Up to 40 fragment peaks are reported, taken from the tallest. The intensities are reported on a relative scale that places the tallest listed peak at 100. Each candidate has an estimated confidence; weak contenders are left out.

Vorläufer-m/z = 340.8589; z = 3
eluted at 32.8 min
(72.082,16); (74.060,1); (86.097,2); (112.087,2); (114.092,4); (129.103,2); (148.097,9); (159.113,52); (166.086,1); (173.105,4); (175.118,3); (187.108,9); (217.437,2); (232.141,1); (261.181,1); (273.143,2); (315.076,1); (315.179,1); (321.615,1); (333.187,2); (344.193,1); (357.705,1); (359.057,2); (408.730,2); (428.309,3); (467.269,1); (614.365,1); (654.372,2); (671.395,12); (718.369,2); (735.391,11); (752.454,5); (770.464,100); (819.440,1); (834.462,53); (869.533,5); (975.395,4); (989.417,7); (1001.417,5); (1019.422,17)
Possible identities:
1. SVVSRIM[Oxidation]GR (98%)
Modified residues: oxidation on M7
Molecular formula: C41H77N15O13S
Monoisotopic mass: 1019.5546 Da
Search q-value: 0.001
Protein: Ankyrin repeat and KH domain-containing protein 1 (ANKHD1, Q8IWZ3)
Position in protein: 1705-1713
Neutral mass: 1019.555 Da
Stretches of unproven order: S4-M7
Assigned peaks:
(72.082,16) immonium V; (74.060,1) none; (86.097,2) immonium L/I; (112.087,2) immonium R-NH3; (114.092,4) none; (129.103,2) none; (148.097,9) none; (159.113,52) a2; (166.086,1) none; (173.105,4) none; (175.118,3) y1; (187.108,9) b2; (217.437,2) none; (232.141,1) y2; (261.181,1) none; (273.143,2) none; (315.076,1) none; (315.179,1) y3-CH4SO; (321.615,1) none; (333.187,2) none; (344.193,1) none; (357.705,1) none; (359.057,2) none; (408.730,2) y7-H2O²⁺; (428.309,3) none; (467.269,1) y8²⁺; (614.365,1) none; (654.372,2) none; (671.395,12) y6-CH4SO; (718.369,2) y6-NH3; (735.391,11) y6; (752.454,5) none; (770.464,100) y7-CH4SO; (819.440,1) none; (834.462,53) y7; (869.533,5) y8-CH4SO; (975.395,4) none; (989.417,7) none; (1001.417,5) none; (1019.422,17) none

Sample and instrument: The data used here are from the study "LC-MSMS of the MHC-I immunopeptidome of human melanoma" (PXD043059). Organism: Homo sapiens. No enzymatic digestion preceded the measurement of these peptides. Data were collected on orbitrap.